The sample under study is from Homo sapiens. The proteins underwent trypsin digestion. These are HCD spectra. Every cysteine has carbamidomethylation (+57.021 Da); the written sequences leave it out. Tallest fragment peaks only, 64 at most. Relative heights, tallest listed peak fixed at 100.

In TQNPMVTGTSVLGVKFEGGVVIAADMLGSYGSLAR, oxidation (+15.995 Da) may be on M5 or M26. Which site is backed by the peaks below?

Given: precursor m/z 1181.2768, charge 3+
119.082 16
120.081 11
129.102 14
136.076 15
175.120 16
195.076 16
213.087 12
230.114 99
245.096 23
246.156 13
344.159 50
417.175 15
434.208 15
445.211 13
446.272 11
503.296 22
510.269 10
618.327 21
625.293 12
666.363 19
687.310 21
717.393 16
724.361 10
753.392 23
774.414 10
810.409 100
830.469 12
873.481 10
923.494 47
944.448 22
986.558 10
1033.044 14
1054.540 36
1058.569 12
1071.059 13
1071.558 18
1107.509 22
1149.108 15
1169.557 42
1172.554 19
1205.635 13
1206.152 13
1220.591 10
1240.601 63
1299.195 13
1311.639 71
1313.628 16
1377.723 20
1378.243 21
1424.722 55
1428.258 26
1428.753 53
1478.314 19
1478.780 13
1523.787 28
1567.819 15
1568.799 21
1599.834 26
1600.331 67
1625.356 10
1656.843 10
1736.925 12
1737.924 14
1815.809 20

M5, not M26, is consistent with y12+ at 1240.601, y13+ at 1311.639 and y14+ at 1424.722. The modification is on M5: TQNPM[Oxidation]VTGTSVLGVKFEGGVVIAADMLGSYGSLAR.

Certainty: confident, 99%
Marked peaks:
120.081	imm F
136.076	imm Y
175.120	y1+
213.087	b2-NH3+
230.114	b2+
245.096	PM[Oxidation] internal
246.156	y2+
344.159	b3+
445.211	PM[Oxidation]VT internal
446.272	y4+
503.296	y5+
666.363	y6+
687.310	b6+
724.361	b7-CH4SO+
753.392	y7+
810.409	y8+
923.494	y9+
1054.540	y10+
1071.059	y21++
1071.558	y21++ 13C
1149.108	y23++
1169.557	y11+
1205.635	y24++
1240.601	y12+
1311.639	y13+
1377.723	y28++
1424.722	y14+
1428.258	y29++
1428.753	y29++ 13C
1523.787	y15+
1599.834	y32++
1600.331	y32++ 13C
1656.843	y33++
1736.925	y18+
1737.924	y18+ 13C